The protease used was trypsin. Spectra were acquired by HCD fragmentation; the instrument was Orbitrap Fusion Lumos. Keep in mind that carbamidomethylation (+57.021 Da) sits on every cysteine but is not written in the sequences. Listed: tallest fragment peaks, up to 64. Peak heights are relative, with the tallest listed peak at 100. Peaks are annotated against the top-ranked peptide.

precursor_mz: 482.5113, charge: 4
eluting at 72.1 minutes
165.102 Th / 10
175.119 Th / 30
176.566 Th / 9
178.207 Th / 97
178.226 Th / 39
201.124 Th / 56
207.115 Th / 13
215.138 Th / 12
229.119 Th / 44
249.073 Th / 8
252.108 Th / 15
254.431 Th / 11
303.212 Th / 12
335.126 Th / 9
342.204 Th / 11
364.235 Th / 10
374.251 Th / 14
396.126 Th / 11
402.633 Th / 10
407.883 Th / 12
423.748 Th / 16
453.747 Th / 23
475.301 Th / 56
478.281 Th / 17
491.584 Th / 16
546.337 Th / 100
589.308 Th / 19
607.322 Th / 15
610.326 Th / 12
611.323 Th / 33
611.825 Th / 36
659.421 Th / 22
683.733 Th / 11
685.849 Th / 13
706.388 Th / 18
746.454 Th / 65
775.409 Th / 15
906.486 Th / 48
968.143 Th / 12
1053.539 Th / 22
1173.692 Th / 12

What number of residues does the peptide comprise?
17 residues.

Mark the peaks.
* 175.12 = y1
* 303.21 = y2
* 374.25 = y3
* 475.30 = y4
* 546.34 = y5
* 659.42 = y6
* 746.45 = y7
* 906.49 = y8
* 453.75 = y8++
* 1053.54 = y9
* 611.32 = y11++
* 407.88 = y11+++
* 491.58 = y13+++
* 229.12 = b2
* 342.20 = b3
* 706.39 = b6
* 201.12 = a2
* 252.11 = int HN
* 364.24 = int LLH
* 478.28 = int LLHN
* 611.83 = y11++ iso1

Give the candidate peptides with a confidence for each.
VELLHNPAFCSLATAKR
Assignment confidence: almost certain
Not ruled out: nothing close

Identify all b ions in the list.
b2, b3 and b6.